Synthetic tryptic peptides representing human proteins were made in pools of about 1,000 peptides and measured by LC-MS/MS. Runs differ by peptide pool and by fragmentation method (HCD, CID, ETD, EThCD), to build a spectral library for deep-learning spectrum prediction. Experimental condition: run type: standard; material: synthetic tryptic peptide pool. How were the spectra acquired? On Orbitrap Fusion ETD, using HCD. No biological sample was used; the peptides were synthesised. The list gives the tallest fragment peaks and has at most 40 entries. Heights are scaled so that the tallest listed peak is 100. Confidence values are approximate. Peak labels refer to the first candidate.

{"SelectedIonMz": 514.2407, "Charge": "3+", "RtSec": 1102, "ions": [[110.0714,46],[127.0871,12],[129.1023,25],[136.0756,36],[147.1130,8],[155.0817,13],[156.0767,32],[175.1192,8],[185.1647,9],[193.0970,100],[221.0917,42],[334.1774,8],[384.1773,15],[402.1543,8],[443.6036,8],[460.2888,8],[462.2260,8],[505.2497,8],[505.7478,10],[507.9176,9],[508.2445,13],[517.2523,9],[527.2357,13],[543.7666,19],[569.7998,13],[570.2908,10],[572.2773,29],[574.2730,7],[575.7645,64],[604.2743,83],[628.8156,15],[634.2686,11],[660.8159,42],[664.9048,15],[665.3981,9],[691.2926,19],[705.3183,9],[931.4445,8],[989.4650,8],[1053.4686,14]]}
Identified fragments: y1+ +H at 156.0767; y5+ at 634.2686; y6+ +G at 691.2926; y9+ +PHQ at 1053.4686; y9++ at 527.2357; y10++ +P at 575.7645; y11++ +G at 604.2743; y12++ +L at 660.8159; b2+ +GY at 221.0917; b3+ +L at 334.1774; y9-CH4SO+ at 989.4650; y10-CH4SO++ at 543.7666; y11-CH4SO++ at 572.2773; y12-CH4SO++ at 628.8156; a2+ at 193.0970; internal-GP-CO at 127.0871; internal-GP at 155.0817; internal-PPHQG at 517.2523; immonium H at 110.0714; immonium Y at 136.0756
Suggested sequence: GYLGPPHQGPPM[Oxidation]HH (very strong)
PTMs: oxidation on M12; Formula: C69H97N21O18S; Calculated mass: 1539.7041 Da; Intensity explained: 75%; Backbone bonds with an ion: 7 of 13; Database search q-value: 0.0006; Precursor neutral mass: 1539.700 Da; Cleavage: one end was not made by the enzyme; Order not shown by the fragments: G1-Y2, P6-Q8, P10-H13